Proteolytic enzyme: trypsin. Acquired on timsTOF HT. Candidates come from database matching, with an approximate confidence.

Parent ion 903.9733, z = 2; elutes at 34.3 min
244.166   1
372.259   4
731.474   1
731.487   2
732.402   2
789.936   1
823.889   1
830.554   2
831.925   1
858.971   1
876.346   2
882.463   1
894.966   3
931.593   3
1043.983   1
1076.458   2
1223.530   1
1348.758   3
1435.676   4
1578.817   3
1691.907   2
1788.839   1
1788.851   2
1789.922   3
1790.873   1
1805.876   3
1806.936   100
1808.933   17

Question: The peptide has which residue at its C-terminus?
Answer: Lysine (K)

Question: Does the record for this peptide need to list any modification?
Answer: Yes; carbamidomethylation on C5.

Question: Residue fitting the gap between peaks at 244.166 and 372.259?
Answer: The observed gap, 128.093, agrees with the residue mass of lysine (K), 128.095.

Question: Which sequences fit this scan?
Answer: DIDDC[+57.0215]KETVFIVKPK
Assignment confidence: 0.99

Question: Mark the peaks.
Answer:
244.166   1 y2
372.259   4 y3
731.474   1 unassigned
731.487   2 y6
732.402   2 y12++
789.936   1 unassigned
823.889   1 unassigned
830.554   2 y7
831.925   1 unassigned
858.971   1 unassigned
876.346   2 b7
882.463   1 unassigned
894.966   3 prec-H2O++
931.593   3 y8
1043.983   1 unassigned
1076.458   2 b9
1223.530   1 b10
1348.758   3 y11
1435.676   4 b12
1578.817   3 y13
1691.907   2 y14
1788.839   1 unassigned
1788.851   2 unassigned
1789.922   3 unassigned
1790.873   1 unassigned
1805.876   3 unassigned
1806.936   100 prec
1808.933   17 unassigned

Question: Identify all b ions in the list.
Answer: b7, b9, b10 and b12.

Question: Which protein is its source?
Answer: Uncharacterized protein (D1632_17320, A0A3M7L5R2), residues 92 to 106.

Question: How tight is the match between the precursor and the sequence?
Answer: Calculation gives m/z 903.9689, hence an error of +4.8 ppm.